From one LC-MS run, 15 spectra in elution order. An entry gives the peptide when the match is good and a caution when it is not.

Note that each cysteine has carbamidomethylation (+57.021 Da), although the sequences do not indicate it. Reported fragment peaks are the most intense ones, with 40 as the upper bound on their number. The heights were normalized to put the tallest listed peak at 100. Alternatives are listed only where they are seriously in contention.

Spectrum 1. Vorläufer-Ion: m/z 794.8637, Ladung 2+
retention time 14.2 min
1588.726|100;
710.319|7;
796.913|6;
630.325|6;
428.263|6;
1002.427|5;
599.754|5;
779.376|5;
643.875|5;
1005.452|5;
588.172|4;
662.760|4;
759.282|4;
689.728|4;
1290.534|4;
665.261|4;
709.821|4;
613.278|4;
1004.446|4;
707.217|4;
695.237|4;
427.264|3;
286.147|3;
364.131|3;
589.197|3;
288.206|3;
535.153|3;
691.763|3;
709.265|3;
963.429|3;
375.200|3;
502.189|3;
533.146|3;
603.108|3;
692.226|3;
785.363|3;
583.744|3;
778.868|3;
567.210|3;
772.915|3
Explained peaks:
ion	m/z
y3	375.200
b4	427.264
y6	630.325
y12^2	709.821
y9	1002.427
y11	1290.534
prec	1588.726
Putative IDs:
- VAKQCPDCPSAMPK	fairly confident
Backbone bonds with an ion: 6 of 13

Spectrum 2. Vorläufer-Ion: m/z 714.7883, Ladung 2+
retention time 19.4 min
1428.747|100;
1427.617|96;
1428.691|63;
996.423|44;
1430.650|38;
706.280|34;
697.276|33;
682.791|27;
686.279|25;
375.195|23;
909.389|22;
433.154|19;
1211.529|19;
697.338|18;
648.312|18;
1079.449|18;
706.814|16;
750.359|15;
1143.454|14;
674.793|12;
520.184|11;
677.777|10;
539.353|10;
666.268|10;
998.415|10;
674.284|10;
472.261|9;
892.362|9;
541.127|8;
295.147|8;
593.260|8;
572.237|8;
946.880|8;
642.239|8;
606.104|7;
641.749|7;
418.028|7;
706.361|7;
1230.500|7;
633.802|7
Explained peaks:
ion	m/z
y4	375.195
b4	433.154
b5	520.184
y10^2	572.237
y6	648.312
prec-CH4SO^2	682.791
y12^2	686.279
prec-NH3^2	706.280
y8-NH3	892.362
y8	909.389
y9	996.423
y10	1143.454
Putative IDs:
- GPMM[Oxidation]SCTCLGNGK	confident
Backbone bonds with an ion: 6 of 12

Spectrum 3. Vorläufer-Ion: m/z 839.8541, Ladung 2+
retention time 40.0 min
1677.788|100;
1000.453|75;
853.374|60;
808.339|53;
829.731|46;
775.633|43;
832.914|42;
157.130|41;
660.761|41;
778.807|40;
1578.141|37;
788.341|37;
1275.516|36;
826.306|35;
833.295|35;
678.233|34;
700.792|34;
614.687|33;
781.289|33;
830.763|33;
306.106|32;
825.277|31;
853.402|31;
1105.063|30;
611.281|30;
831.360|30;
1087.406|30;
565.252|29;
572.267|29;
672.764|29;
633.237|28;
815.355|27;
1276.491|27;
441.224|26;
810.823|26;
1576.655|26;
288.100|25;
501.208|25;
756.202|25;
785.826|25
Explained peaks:
ion	m/z
b3-H2O	288.100
b3	306.106
b5-H2O	501.208
y5	611.281
b7	826.306
y7	853.374
y8	1000.453
Putative IDs:
- GM[Oxidation]TVNCFNQFSSDR	fairly confident
Backbone bonds with an ion: 4 of 13

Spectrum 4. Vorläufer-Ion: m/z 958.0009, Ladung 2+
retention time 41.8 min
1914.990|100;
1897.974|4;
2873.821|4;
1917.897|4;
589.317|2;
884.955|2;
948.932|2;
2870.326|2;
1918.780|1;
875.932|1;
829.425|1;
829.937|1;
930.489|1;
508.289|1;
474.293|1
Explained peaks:
ion	m/z
y4	474.293
b4	508.289
y14^2	829.425
b15^2	884.955
y8	930.489
prec	1914.990
Putative IDs:
- KEHITQTFDNINDLVK	fairly confident
Backbone bonds with an ion: 5 of 15

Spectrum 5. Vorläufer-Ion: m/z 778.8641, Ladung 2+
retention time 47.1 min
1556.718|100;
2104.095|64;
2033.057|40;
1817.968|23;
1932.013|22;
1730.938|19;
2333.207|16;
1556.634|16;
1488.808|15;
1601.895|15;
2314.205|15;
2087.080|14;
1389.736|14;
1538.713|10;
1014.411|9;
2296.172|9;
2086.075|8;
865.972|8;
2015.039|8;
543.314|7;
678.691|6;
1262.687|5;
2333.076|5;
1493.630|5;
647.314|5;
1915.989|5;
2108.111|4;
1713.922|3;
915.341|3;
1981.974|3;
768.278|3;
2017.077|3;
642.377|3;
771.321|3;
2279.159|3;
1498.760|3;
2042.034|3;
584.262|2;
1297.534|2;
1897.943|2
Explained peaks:
ion	m/z
y5	543.314
y6	642.377
b6	768.278
b7	915.341
b8	1014.411
b11	1297.534
prec	1556.718
Putative IDs:
- HGSYCYFVGPEIK	fairly confident
Backbone bonds with an ion: 4 of 12
Likely co-fragmented peptide: EVATNSELVQSGKSEISELRR [z=3] - y12 1389.736, y13 1488.808, y14 1601.895, y15 1730.938, y16 1817.968, y17 1932.013, y18 2033.057, y19 2104.095

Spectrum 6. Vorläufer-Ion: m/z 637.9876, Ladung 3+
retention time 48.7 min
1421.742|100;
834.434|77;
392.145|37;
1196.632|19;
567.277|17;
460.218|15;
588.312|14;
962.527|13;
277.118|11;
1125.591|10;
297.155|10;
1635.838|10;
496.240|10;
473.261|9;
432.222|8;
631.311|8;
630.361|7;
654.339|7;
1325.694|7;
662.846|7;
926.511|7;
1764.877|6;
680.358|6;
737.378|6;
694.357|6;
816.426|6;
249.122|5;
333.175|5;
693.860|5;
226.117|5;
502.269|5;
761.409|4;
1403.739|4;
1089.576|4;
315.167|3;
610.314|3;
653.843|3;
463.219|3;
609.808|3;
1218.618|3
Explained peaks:
ion	m/z
int PQ	226.117
a2	249.122
b2	277.118
int PQA	297.155
y3-H2O	315.167
y3	333.175
b3	392.145
int PQAY	460.218
y4	496.240
int PGIAY	502.269
y5	567.277
int PQAYK	588.312
int PGIAYE	631.311
y12-H2O^2	653.843
y12-NH3^2	654.339
y12^2	662.846
y6	680.358
y7	737.378
y8-H2O	816.426
y8	834.434
y9	962.527
y10	1125.591
y11	1196.632
y13-H2O	1403.739
y13	1421.742
y15	1635.838
y16	1764.877
Putative IDs:
- FEDVPQAYKPGIAYEGK	confident
Backbone bonds with an ion: 14 of 16

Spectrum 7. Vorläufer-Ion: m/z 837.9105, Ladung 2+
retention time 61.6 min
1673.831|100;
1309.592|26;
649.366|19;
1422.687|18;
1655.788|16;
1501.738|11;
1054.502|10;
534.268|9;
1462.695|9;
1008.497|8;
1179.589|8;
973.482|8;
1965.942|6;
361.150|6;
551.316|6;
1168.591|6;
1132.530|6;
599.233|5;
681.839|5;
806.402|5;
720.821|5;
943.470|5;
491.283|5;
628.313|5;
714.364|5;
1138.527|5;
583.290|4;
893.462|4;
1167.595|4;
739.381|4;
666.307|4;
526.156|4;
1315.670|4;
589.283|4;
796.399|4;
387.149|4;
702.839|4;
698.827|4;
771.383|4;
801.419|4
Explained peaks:
ion	m/z
b3	361.150
y5	491.283
y10	1054.502
y11	1167.595
y11 M+1	1168.591
Putative IDs:
- M[Oxidation]NVFILM[Oxidation]DTSGSISK	fairly confident
Backbone bonds with an ion: 4 of 14

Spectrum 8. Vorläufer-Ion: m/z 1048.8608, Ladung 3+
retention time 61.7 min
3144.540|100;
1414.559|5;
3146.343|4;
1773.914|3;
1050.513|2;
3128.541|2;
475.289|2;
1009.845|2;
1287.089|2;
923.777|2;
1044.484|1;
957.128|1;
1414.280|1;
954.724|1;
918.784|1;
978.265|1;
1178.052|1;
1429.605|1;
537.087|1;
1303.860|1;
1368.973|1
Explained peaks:
ion	m/z
b4	475.289
y26^3	923.777
y22^2	1178.052
prec	3144.540
Putative IDs:
- YIVVVTDGHPLTGYKEPCGGIQEAANEAR	doubtful
- YIVVVTDGHPLTGYKEPCGGLQEAANEAR	doubtful

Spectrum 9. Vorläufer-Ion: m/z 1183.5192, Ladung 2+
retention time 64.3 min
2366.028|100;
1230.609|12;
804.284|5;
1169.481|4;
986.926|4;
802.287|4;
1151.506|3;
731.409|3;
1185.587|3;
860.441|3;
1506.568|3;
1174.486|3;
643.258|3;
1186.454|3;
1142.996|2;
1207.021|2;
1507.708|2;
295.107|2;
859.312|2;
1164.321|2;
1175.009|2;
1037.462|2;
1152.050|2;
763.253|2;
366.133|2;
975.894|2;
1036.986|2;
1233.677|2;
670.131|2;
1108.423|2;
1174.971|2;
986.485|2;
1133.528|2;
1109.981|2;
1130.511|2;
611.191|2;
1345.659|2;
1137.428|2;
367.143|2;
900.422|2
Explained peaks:
ion	m/z
b2	295.107
y7	731.409
b6	802.287
b7	859.312
y8	860.441
y17^2	986.926
prec-CH4SO^2	1151.506
prec-H2O^2	1174.486
prec-NH3^2	1175.009
y11	1230.609
b12	1506.568
y13	1507.708
Putative IDs:
- MYVTM[Oxidation]CGYNPSWENLSAAQK	fairly confident
Backbone bonds with an ion: 7 of 19

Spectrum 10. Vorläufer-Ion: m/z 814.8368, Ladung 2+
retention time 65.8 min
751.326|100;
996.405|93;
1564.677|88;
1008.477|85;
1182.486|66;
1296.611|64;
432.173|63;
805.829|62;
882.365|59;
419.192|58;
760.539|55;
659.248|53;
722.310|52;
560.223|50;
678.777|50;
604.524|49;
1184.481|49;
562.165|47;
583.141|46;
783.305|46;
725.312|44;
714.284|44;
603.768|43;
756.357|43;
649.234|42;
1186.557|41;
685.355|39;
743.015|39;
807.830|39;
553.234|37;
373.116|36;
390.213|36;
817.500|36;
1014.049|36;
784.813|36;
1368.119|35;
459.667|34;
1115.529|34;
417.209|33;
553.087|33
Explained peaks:
ion	m/z
y6	751.326
prec-H2O^2	805.829
y7	882.365
y8	996.405
y9	1182.486
Putative IDs:
- GEM[Oxidation]LWNMDSESWK	fairly confident
Backbone bonds with an ion: 4 of 12

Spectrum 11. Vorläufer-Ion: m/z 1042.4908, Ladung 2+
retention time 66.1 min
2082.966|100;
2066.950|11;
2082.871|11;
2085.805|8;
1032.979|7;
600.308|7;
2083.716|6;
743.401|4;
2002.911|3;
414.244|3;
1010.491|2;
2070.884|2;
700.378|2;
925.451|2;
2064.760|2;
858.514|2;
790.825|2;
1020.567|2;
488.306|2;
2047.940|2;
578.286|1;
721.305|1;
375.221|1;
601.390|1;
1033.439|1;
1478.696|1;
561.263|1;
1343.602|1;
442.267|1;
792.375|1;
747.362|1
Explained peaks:
ion	m/z
y4	414.244
y6	600.308
y17^2	925.451
prec-CH4SO^2	1010.491
y13	1478.696
Putative IDs:
- FSQSGVM[Oxidation]EDFQLVGEAPAR	tentative

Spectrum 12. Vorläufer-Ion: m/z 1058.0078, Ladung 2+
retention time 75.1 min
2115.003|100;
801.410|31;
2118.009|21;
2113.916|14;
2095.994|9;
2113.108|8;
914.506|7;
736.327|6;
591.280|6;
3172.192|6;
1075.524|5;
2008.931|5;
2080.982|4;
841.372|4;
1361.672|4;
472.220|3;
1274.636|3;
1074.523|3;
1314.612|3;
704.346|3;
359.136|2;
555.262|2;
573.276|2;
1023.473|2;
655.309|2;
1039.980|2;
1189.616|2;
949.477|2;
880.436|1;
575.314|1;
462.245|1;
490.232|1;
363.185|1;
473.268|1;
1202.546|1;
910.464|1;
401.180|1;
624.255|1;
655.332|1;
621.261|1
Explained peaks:
ion	m/z
b4-H2O	359.136
b5-H2O	472.220
b5	490.232
y5	575.314
b6	591.280
b7-H2O	736.327
y7	801.410
b8	841.372
b10-H2O	1023.473
y9	1074.523
y11	1274.636
b12	1314.612
y12	1361.672
prec	2115.003
Putative IDs:
- AM[Oxidation]ASLTYSSLCLPEDITAR	confident
Backbone bonds with an ion: 7 of 18

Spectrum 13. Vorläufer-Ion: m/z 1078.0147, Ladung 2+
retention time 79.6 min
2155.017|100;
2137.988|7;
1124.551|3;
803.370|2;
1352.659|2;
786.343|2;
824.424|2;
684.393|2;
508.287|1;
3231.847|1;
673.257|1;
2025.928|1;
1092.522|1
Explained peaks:
ion	m/z
y4	508.287
b7-NH3	673.257
b8-NH3	786.343
b8	803.370
y7	824.424
y9	1124.551
y11	1352.659
prec	2155.017
Putative IDs:
- FGDANNAIDLNWSTQYLGR	tentative

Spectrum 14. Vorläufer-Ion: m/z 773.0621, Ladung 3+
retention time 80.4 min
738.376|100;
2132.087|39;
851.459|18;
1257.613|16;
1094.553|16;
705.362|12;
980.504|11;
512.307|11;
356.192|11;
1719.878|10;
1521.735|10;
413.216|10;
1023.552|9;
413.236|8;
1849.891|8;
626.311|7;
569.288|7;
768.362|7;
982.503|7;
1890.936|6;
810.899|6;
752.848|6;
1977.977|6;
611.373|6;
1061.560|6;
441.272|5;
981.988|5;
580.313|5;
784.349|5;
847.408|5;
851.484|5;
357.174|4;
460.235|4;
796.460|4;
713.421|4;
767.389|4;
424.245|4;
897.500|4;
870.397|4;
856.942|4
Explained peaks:
ion	m/z
b4	356.192
y3	413.216
int LEVV	441.272
b6-H2O	580.313
y6	738.376
y12-NH3^2	752.848
prec-NH3^3	767.389
b8	796.460
y13^2	810.899
y7	851.459
b9	897.500
y8	980.504
y9	1094.553
y10	1257.613
y12	1521.735
y14	1719.878
y18	2132.087
Putative IDs:
- GQGILEVVTYYNELPEVHEK	confident
Backbone bonds with an ion: 12 of 19

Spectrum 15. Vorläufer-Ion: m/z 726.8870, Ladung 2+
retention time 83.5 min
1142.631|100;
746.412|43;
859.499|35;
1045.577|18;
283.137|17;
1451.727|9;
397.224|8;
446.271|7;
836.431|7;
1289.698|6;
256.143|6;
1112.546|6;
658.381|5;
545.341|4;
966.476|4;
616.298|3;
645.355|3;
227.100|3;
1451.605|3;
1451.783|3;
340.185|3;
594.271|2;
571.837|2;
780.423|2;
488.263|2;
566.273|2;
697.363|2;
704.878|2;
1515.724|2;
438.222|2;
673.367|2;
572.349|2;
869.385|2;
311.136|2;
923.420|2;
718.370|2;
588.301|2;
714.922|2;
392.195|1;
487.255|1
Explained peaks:
ion	m/z
b2	311.136
int PWI	397.224
y4	446.271
y5	545.341
a4	566.273
b4	594.271
y11^2	645.355
int PWISNV	697.363
prec-NH3^2	718.370
y7	746.412
y8	859.499
y9	1045.577
y10	1142.631
y11	1289.698
Putative IDs:
- YFPWISNVTGLR	confident
Backbone bonds with an ion: 7 of 11

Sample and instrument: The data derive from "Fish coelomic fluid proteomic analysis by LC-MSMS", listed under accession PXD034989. The digest was prepared with trypsin. MS used: timsTOF Pro.